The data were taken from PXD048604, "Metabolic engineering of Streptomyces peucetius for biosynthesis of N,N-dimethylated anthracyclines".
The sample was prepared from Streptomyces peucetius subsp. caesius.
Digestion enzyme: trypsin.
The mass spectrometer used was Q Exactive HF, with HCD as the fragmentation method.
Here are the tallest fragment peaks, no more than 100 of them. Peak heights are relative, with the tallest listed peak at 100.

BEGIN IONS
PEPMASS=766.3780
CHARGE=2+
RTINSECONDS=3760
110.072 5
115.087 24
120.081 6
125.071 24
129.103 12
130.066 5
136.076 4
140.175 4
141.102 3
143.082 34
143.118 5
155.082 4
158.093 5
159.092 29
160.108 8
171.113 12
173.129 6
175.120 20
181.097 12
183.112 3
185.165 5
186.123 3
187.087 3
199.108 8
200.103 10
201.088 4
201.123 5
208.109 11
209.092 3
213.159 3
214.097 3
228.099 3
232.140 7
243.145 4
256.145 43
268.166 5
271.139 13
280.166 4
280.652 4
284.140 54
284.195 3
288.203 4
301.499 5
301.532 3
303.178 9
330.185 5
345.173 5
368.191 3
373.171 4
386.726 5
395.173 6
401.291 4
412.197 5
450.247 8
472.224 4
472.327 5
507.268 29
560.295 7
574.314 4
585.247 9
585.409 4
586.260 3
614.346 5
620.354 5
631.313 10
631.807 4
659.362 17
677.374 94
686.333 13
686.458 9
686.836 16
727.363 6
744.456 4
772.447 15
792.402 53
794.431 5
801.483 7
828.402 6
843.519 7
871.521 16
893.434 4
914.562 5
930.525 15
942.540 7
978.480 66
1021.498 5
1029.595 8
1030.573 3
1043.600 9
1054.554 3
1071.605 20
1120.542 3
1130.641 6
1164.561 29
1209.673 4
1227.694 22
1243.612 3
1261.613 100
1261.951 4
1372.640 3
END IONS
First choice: AAQPWWDGLGFAGR
Match confidence: very high
Other possibilities: none close
Modified residues: none | Elemental formula: C72H98N20O18 | Calculated monoisotopic mass: 1530.7368 Da | Precursor mass error: +3.0 ppm | Bond coverage: 12 of 13 | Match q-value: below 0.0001 | Precursor neutral mass: 1530.741 Da
Labelled peaks: a2 at 115.087, imm(F) at 120.081, b2-H2O at 125.071, b2 at 143.082, int. GL-CO at 143.118, y1-NH3 at 158.093, imm(W) at 159.092, int. GL at 171.113, y1 at 175.120, int. AQ at 200.103, y2 at 232.140, a3 at 243.145, int. PW-CO at 256.145, b3 at 271.139, int. PW at 284.140, y3 at 303.178, b4 at 368.191, int. QPW at 412.197, y4 at 450.247, int. WDGL at 472.224, y5 at 507.268, int. PWWD at 585.247, y6 at 620.354, y11++ at 631.313, y7 at 677.374, y12-H2O++ at 686.333, y12-H2O++ iso1 at 686.836, y8 at 792.402, y9 at 978.480, y10 at 1164.561, y11-H2O at 1243.612, y11 at 1261.613, y12-NH3 at 1372.640